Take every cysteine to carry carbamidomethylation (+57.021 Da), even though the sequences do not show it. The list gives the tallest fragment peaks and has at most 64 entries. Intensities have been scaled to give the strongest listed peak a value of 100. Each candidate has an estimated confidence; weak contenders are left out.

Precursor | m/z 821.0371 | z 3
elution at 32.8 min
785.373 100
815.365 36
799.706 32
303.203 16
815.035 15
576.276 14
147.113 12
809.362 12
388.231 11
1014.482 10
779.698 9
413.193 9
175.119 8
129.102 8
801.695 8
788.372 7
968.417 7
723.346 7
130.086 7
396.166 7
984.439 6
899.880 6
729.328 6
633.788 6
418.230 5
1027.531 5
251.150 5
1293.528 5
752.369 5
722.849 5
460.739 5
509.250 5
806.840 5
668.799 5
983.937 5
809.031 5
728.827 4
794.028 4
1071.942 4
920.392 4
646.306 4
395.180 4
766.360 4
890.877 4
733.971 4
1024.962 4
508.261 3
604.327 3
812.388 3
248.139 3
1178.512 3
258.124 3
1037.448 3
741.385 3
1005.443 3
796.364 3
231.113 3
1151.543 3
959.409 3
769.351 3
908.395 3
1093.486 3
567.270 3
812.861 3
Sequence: QFHLHWGSSDDHGSEHSVDGVK
How sure: 99%
Modifications: none
Elemental formula: C106H149N33O36
Precursor error: +2.1 ppm
Backbone bonds with an ion: 13 of 21
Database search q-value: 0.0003
From protein: Carbonic anhydrase 3 (CA3, Q3SZX4)
Precursor neutral mass: 2460.089 Da
Order not shown by the fragments: Q1-F2, G7-D10, G13-E15, S17-V18, G20-V21
Assigned peaks:
785.373 100 "?"
815.365 36 "p-17^3+"
799.706 32 "?"
303.203 16 "y3"
815.035 15 "p-18^3+"
576.276 14 "y11^2+"
147.113 12 "y1"
809.362 12 "?"
388.231 11 "?"
1014.482 10 "y10"
779.698 9 "?"
413.193 9 "b3"
175.119 8 "?"
129.102 8 "y1-18"
801.695 8 "?"
788.372 7 "?"
968.417 7 "y18^2+"
723.346 7 "?"
130.086 7 "y1-17"
396.166 7 "b3-17"
984.439 6 "?"
899.880 6 "y17^2+"
729.328 6 "y20^3+"
633.788 6 "y12^2+"
418.230 5 "y4"
1027.531 5 "?"
251.150 5 "internal HL"
1293.528 5 "b11-17"
752.369 5 "?"
722.849 5 "?"
460.739 5 "?"
509.250 5 "b4-17"
806.840 5 "y16^2+"
668.799 5 "?"
983.937 5 "?"
809.031 5 "?"
728.827 4 "?"
794.028 4 "?"
1071.942 4 "?"
920.392 4 "b16-18^2+"
646.306 4 "b5-17"
395.180 4 "b3-18"
766.360 4 "?"
890.877 4 "y17-18^2+"
733.971 4 "?"
1024.962 4 "y19^2+"
508.261 3 "b4-18"
604.327 3 "y6"
812.388 3 "?"
248.139 3 "a2"
1178.512 3 "b10-17"
258.124 3 "b2-18"
1037.448 3 "?"
741.385 3 "y7"
1005.443 3 "?"
796.364 3 "?"
231.113 3 "?"
1151.543 3 "y11"
959.409 3 "y18-18^2+"
769.351 3 "?"
908.395 3 "?"
1093.486 3 "y20^2+"
567.270 3 "y11-18^2+"
812.861 3 "?"

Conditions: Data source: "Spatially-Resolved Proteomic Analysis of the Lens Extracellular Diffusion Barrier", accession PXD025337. The analysed material came from Bos taurus. The sample: material: lens cortex (laser capture microdissected). The proteins underwent trypsin digestion. Instrument: Q Exactive Plus (fragmentation by HCD).